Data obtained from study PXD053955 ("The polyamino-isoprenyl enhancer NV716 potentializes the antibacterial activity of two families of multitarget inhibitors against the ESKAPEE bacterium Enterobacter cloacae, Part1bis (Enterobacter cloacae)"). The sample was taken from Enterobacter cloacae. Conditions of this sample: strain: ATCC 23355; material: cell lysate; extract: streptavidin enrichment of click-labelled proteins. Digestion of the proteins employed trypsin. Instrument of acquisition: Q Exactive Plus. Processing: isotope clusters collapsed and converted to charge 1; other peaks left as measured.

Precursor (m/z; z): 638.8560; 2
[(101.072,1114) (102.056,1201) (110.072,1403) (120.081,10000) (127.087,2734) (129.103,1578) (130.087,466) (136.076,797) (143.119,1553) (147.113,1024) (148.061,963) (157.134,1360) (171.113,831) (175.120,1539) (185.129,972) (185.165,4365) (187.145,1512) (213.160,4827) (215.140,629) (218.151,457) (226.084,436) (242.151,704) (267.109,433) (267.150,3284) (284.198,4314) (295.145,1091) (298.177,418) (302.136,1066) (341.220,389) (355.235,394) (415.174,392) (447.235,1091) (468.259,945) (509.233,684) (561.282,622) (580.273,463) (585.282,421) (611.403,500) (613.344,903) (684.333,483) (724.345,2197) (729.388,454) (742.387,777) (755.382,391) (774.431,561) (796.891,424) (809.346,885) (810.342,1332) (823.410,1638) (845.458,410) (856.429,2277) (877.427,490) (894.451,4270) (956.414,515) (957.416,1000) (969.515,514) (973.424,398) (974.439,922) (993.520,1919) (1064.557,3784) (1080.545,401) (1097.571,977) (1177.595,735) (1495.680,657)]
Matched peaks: 110.072 [immonium H], 129.103 [y1-H2O], 130.087 [y1-NH3], 136.076 [immonium Y], 147.113 [y1], 185.165 [a2], 213.160 [b2], 242.151 [internal AVA], 284.198 [b3], 341.220 [internal AVAV], 355.235 [internal LAVA], 415.174 [internal YNH], 447.235 [y3], 561.282 [y4], 724.345 [y5], 823.410 [y6], 877.427 [y7-NH3], 894.451 [y7], 993.520 [y8], 1064.557 [y9]
ID: VLAVAVYNHYK (prob. 99%)
Theoretical neutral mass: 1275.6976 Da
Precursor mass error: -0.1 ppm
Source protein: ATP-dependent Clp protease ATP-binding subunit ClpX (clpX, A0A7H8UL20)
Taxon: Enterobacter cloacae
Neutral mass: 1275.697 Da